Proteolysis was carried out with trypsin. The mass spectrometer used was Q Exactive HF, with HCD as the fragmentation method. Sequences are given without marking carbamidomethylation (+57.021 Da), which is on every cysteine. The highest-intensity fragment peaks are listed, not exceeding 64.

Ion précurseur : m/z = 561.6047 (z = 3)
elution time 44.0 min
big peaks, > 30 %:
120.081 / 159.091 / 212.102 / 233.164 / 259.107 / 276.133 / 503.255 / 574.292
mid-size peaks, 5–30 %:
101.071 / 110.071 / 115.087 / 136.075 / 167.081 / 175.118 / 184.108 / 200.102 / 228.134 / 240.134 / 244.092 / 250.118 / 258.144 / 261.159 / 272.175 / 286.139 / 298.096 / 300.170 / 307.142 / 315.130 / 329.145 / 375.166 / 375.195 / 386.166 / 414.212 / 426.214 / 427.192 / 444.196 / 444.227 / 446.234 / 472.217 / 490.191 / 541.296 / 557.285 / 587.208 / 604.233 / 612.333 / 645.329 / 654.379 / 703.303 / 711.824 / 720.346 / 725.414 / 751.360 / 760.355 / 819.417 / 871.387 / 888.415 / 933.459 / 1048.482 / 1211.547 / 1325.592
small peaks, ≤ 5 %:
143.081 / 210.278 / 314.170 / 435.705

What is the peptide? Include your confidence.
FLPNYDNVYLHCK [99%]

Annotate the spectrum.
{"H immonium": 110.071, "F immonium": 120.081, "Y immonium": 136.075, "a2": 233.164, "b2": 261.159, "y2": 307.142, "internal DNV": 329.145, "internal PNY": 375.166, "internal YLH": 414.212, "internal PNYD": 490.191, "y4": 557.285, "internal PNYDN": 604.233, "internal PNYDNV": 703.303, "y11²⁺": 711.824, "y5": 720.346, "y6": 819.417, "y7": 933.459, "y8": 1048.482, "y9": 1211.547, "y10": 1325.592}

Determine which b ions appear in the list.
b2.

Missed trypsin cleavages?
No missed cleavages.